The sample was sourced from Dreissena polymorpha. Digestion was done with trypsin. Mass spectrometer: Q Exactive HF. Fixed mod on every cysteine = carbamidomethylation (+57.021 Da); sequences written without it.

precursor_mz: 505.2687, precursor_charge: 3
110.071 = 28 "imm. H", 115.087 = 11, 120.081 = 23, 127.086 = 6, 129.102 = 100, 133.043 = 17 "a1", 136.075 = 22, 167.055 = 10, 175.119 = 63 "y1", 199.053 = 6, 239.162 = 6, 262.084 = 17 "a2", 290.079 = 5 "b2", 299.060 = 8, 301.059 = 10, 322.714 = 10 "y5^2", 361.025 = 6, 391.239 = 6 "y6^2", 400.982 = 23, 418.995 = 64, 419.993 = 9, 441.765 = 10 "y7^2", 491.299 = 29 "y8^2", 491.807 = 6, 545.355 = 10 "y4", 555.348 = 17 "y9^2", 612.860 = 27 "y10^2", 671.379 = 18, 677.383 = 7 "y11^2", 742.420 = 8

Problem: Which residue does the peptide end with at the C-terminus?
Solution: Arginine, written R.

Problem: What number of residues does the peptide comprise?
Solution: Number of residues: 12.

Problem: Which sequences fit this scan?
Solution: CEDKVTHVTIRR (very high)